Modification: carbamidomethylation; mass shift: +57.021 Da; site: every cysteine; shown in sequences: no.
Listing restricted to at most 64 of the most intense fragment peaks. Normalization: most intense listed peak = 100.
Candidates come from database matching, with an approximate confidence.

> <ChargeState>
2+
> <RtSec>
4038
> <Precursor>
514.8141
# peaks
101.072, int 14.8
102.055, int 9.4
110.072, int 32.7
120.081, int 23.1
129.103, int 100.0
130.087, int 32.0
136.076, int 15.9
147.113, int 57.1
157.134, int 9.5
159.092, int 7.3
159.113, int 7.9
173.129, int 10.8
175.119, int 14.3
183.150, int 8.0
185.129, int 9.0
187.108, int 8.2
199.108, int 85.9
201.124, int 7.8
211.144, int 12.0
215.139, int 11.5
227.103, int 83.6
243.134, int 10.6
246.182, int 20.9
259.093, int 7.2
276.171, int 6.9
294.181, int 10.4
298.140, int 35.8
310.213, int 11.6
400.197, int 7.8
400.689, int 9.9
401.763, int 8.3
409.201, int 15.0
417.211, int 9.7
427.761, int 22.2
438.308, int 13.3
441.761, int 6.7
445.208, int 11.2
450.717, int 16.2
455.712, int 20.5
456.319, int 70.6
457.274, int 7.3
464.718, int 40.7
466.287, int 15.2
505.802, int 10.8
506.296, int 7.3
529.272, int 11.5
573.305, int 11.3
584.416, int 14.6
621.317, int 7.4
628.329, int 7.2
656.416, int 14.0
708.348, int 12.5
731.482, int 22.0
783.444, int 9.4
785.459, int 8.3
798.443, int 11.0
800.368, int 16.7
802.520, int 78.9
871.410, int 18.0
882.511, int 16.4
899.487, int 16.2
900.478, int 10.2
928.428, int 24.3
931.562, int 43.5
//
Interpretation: PEAFKPLVK (prob. 99%)
Elemental formula: C50H81N11O12 | Calculated mass: 1027.6066 Da | Mass error: +6.8 ppm | Share of listed intensity explained: 64% | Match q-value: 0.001 | From protein: Decorin (Dcn, P28654) | Protein positions: 117-125 | Protein's organism: Mus musculus | Termini: one end was not made by the enzyme
Ions assigned:
| m/z | ion |
|---|---|
| 147.113 | y1 |
| 246.182 | y2 |
| 456.319 | y4 |
| 584.416 | y5 |
| 731.482 | y6 |
| 802.520 | y7 |
| 401.763 | y7 2+ |
| 931.562 | y8 |
| 466.287 | y8 2+ |
| 227.103 | b2 |
| 298.140 | b3 |
| 445.208 | b4 |
| 573.305 | b5 |
| 783.444 | b7 |
| 882.511 | b8 |
| 441.761 | b8 2+ |
| 129.103 | y1-H2O |
| 130.087 | y1-NH3 |
| 438.308 | y4-H2O |
| 199.108 | a2 |
| 417.211 | a4 |
| 505.802 | parent-H2O 2+ |
| 506.296 | parent-NH3 2+ |
| 183.150 | int PL-CO |
| 211.144 | int PL |
| 276.171 | int FK |
| 310.213 | int PLV |
| 102.055 | immonium E |
| 120.081 | immonium F |

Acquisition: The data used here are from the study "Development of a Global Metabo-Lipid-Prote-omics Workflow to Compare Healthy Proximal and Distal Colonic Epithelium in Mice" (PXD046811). organism=Mus musculus. Sample conditions: genotype: wild type; health: healthy. Proteolysis was carried out with trypsin. Fragmentation by HCD; spectra measured on Q Exactive HF-X.